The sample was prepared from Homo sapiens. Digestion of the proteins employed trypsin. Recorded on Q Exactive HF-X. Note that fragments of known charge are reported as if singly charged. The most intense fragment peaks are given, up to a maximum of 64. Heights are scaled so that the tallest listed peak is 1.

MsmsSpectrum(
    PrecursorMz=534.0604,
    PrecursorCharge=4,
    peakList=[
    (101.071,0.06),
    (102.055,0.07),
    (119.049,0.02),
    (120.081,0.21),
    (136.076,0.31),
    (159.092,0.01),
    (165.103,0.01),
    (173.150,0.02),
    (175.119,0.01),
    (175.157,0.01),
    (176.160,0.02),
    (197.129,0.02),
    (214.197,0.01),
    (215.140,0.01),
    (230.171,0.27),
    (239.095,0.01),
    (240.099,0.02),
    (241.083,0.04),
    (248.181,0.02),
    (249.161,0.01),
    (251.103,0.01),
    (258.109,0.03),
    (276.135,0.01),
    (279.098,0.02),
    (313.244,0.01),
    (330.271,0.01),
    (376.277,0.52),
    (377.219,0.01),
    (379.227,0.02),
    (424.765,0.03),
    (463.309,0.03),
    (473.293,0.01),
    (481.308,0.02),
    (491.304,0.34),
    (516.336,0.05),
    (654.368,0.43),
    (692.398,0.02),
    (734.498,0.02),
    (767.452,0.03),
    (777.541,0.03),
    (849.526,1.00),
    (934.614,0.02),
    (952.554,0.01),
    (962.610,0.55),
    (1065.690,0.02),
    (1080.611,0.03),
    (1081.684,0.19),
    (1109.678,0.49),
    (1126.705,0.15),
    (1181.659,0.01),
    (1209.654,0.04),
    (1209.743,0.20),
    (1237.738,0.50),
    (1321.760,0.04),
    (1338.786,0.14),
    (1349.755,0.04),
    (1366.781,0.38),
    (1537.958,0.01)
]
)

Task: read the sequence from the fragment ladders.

The precursor at m/z 534.0604, charge 4+, has a neutral mass of 2132.212 Da.

The y-ion series, read from the C-terminus, with a start of 19.018 (water plus a proton):
y1 376.277: +357.259 = K(+229.16)
y2 491.304: +115.027 = D
y3 654.368: +163.064 = Y
y4 767.452: +113.084 = L/I
Final y -> MH+: 1365.77 = unidentified residues

Stepping through the b ions from the N-terminus, beginning from a proton (1.007):
b2 734.498: +733.491 = maybe F + K(+229.16), after taking off the terminal +229.16; order not shown
b3 849.526: +115.028 = D
b4 962.610: +113.084 = L/I
b5 1109.678: +147.068 = F
b6 1237.738: +128.060 = Q
b7 1366.781: +129.043 = E

The steps fix [733.491 Da]DLFQELYDK[+229.1629], where a mass stands for residues that they leave open. L is written for L/I.

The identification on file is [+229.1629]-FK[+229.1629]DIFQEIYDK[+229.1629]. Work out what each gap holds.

733.491 Da is [+229.1629]-FK[+229.1629], whose residues add up to 733.489.
Its calculated mass is 2132.213 Da, and the precursor gives 2132.212.

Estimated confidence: 0.99
Annotated peaks: 849.526 b3, 962.610 b4, 376.277 y1, 1237.738 b6, 1109.678 b5, 654.368 y3, 1366.781 b7, 491.304 y2, 136.076 Y immonium, 230.171 intact tag, 120.081 F immonium, 1209.743 a6, 1081.684 a5, 1338.786 a7, 102.055 E immonium, 101.071 Q immonium, 1349.755 b7-NH3, 767.452 y4, 258.109 int QE, 934.614 a4, 734.498 b2, 240.099 int QE-H2O, 279.098 int YD, 276.135 int FQ, 251.103 int YD-CO, 473.293 y2-H2O